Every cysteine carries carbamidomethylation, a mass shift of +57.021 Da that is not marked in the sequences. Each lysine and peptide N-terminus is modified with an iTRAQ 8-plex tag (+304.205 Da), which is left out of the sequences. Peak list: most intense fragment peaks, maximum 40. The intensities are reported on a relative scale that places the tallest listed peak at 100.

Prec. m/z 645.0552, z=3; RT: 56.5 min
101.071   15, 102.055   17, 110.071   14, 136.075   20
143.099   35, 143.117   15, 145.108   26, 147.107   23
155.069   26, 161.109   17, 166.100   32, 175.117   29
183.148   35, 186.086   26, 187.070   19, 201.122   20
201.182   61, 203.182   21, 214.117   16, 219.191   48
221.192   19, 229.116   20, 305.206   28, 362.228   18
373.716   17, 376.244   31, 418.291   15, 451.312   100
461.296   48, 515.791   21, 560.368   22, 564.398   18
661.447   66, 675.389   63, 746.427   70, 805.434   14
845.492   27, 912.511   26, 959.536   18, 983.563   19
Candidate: GVVDAVNALEPIK - almost certain, 99%
PTMs: only the fixed ones
Chemical formula: C73[13C]14H149N21[15N]2O25
Calculated monoisotopic mass: 1932.1505 Da
Precursor mass error: -3.5 ppm
Backbone bonds with an ion: 10 of 12
Protein: Glutathione S-transferase S1 (GstS1, P41043)
Position in protein: 226-238
Taxon: Drosophila melanogaster
Measured neutral mass: 1932.144 Da
Order taken from the database: A8-E10
Peak identities: imm E 102.055 | tag ion 305.206 | b1 362.228 | y1 451.312 | b2 461.296 | b3 560.368 | y2 564.398 | y3 661.447 | b4 675.389 | b5 746.427 | b6 845.492 | b7 959.536

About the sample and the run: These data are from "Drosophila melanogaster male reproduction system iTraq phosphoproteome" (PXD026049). Species of origin: Drosophila melanogaster. Sample details: material: male reproductive system (testis, accessory gland, ejaculatory duct, ejaculatory bulb); extract: TiO2 phosphopeptide enrichment; mixed conditions: Wolbachia wMel-infected and uninfected males, 3 replicates each. Protein cleavage by trypsin. Spectra from Q Exactive HF, fragmentation method HCD.